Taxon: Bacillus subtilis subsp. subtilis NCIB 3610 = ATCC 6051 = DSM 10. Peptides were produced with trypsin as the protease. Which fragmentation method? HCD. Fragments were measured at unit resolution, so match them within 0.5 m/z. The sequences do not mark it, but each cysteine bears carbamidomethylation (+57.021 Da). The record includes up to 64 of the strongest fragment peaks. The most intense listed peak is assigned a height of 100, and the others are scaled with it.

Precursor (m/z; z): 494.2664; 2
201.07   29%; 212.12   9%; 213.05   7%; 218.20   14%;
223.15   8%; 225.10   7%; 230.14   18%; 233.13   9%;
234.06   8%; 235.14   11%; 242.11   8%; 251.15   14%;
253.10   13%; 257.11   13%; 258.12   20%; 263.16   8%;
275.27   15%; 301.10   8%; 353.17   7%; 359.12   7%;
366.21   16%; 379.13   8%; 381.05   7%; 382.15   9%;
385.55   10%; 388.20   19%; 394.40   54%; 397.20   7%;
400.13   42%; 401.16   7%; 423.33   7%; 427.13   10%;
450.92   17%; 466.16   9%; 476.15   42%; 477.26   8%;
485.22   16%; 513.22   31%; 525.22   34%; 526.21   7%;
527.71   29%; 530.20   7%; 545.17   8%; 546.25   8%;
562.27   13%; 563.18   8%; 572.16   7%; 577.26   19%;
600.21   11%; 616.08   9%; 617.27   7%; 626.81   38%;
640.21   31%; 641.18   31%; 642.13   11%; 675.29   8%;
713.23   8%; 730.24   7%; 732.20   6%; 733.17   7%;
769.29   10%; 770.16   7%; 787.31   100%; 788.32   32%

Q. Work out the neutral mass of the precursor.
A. 986.518 Da, the result of (m/z minus 1.00728) times 2.

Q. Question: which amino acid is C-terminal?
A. Lysine [K].

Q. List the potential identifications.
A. SLFDHLQK
Confidence: confident, 99%

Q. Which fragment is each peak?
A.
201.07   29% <b2>; 212.12   9% <none>; 213.05   7% <none>; 218.20   14% <none>;
223.15   8% <none>; 225.10   7% <none>; 230.14   18% <none>; 233.13   9% <none>;
234.06   8% <none>; 235.14   11% <none>; 242.11   8% <none>; 251.15   14% <none>;
253.10   13% <none>; 257.11   13% <y2-H2O>; 258.12   20% <y2-NH3>; 263.16   8% <y4 2+>;
275.27   15% <none>; 301.10   8% <none>; 353.17   7% <none>; 359.12   7% <none>;
366.21   16% <none>; 379.13   8% <none>; 381.05   7% <none>; 382.15   9% <none>;
385.55   10% <none>; 388.20   19% <y3>; 394.40   54% <y6 2+>; 397.20   7% <none>;
400.13   42% <none>; 401.16   7% <none>; 423.33   7% <none>; 427.13   10% <none>;
450.92   17% <y7 2+>; 466.16   9% <none>; 476.15   42% <none>; 477.26   8% <none>;
485.22   16% <p-H2O 2+>; 513.22   31% <none>; 525.22   34% <y4>; 526.21   7% <y4 13C>;
527.71   29% <none>; 530.20   7% <none>; 545.17   8% <none>; 546.25   8% <none>;
562.27   13% <none>; 563.18   8% <none>; 572.16   7% <none>; 577.26   19% <none>;
600.21   11% <b5>; 616.08   9% <none>; 617.27   7% <none>; 626.81   38% <none>;
640.21   31% <y5>; 641.18   31% <none>; 642.13   11% <none>; 675.29   8% <none>;
713.23   8% <b6>; 730.24   7% <none>; 732.20   6% <none>; 733.17   7% <none>;
769.29   10% <y6-H2O>; 770.16   7% <none>; 787.31   100% <y6>; 788.32   32% <y6 13C>

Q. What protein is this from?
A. Uncharacterized ABC transporter ATP-binding protein YwjA (ywjA, P45861), residues 92 to 99.

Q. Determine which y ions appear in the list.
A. y3, y4, y5, y6 and y7.